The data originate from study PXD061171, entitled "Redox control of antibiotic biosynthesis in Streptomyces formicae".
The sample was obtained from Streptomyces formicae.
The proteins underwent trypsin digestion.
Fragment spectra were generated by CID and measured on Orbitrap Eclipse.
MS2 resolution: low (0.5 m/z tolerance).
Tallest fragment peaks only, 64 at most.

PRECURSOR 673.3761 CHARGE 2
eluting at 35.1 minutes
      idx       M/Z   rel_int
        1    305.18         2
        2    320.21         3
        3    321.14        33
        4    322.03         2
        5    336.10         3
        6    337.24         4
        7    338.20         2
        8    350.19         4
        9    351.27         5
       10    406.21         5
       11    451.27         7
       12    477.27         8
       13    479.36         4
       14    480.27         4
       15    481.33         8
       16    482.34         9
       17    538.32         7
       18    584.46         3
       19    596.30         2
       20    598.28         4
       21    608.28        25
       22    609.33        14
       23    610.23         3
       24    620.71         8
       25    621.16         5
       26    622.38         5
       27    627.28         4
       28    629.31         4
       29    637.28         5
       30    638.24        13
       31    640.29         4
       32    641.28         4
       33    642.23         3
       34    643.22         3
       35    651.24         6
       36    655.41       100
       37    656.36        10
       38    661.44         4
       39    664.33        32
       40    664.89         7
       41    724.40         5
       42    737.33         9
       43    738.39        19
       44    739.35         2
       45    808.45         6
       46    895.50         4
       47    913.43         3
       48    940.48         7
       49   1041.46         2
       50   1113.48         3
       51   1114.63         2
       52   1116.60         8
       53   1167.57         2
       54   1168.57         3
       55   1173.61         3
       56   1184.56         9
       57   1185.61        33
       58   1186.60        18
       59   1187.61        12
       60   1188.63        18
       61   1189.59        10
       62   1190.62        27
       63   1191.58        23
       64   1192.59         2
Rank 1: [TMTpro]-TSDEASK[TMTpro]
Est. probability: 0.99
PTMs: a TMTpro tag on the N-terminus and a TMTpro tag on K7
Matched intensity: 23%
Protein match: Nucleoside ABC transporter, periplasmic nucleoside-binding protein (KY5_5017, A0A291QF21)
Protein positions: 27-33
Species: Streptomyces formicae
Measured neutral mass: 1344.738 Da
Fragment ions: 451.27 = y1, 538.32 = y2, 609.33 = y3, 738.39 = y4, 940.48 = y6, 406.21 = b1, 608.28 = b3, 737.33 = b4, 808.45 = b5, 895.50 = b6, 664.33 = p-H2O++, 610.23 = y3 iso1, 739.35 = y4 iso1